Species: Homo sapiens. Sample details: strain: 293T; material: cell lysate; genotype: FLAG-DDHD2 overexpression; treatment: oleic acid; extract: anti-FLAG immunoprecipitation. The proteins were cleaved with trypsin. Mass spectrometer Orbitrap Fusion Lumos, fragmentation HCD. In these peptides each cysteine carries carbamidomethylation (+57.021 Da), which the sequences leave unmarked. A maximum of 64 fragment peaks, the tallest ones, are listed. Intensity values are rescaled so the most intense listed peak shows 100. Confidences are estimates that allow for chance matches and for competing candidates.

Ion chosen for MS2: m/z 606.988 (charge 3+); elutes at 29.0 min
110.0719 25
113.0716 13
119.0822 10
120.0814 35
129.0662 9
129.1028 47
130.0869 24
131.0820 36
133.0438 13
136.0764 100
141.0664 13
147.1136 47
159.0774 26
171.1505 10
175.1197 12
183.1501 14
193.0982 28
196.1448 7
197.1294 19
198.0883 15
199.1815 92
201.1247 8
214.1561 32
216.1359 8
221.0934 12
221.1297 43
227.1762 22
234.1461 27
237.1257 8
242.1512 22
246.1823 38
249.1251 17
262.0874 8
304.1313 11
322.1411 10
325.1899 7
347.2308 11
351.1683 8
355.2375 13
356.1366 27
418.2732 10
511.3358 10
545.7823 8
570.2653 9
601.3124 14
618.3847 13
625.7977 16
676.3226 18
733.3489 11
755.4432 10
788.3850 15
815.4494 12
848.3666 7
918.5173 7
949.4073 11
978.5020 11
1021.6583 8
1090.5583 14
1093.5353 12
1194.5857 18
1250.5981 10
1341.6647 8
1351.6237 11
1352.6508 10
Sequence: IIQITCGDYHSLALSK (confidence 0.99)
Calculated mass: 1817.9346 Da
Share of listed intensity explained: 52%
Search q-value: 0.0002
Protein: E3 ISG15--protein ligase HERC5 (HERC5, Q9UII4)
Location: 140-155
Organism: Homo sapiens
Measured neutral mass: 1817.942 Da
Order taken from the database: G7-D8, S11-A13
Matched peaks:
110.0719 25 imm(H)
113.0716 13 unassigned
119.0822 10 unassigned
120.0814 35 unassigned
129.0662 9 unassigned
129.1028 47 y1-H2O+
130.0869 24 y1-NH3+
131.0820 36 unassigned
133.0438 13 imm(C(cam))
136.0764 100 imm(Y)
141.0664 13 unassigned
147.1136 47 y1+
159.0774 26 unassigned
171.1505 10 unassigned
175.1197 12 unassigned
183.1501 14 unassigned
193.0982 28 unassigned
196.1448 7 unassigned
197.1294 19 unassigned
198.0883 15 unassigned
199.1815 92 a2+
201.1247 8 y4-NH3++
214.1561 32 int IQ-CO
216.1359 8 y2-H2O+
221.0934 12 unassigned
221.1297 43 unassigned
227.1762 22 b2+
234.1461 27 y2+
237.1257 8 unassigned
242.1512 22 int IQ
246.1823 38 unassigned
249.1251 17 unassigned
262.0874 8 int TC
304.1313 11 unassigned
322.1411 10 unassigned
325.1899 7 unassigned
347.2308 11 y3+
351.1683 8 unassigned
355.2375 13 b3+
356.1366 27 unassigned
418.2732 10 unassigned
511.3358 10 unassigned
545.7823 8 y10++
570.2653 9 unassigned
601.3124 14 p-NH3+++
618.3847 13 y6+
625.7977 16 y11++
676.3226 18 y12++
733.3489 11 unassigned
755.4432 10 y7+
788.3850 15 y14-NH3++
815.4494 12 unassigned
848.3666 7 unassigned
918.5173 7 y8+
949.4073 11 unassigned
978.5020 11 unassigned
1021.6583 8 unassigned
1090.5583 14 y10+
1093.5353 12 unassigned
1194.5857 18 unassigned
1250.5981 10 y11+
1341.6647 8 unassigned
1351.6237 11 unassigned
1352.6508 10 unassigned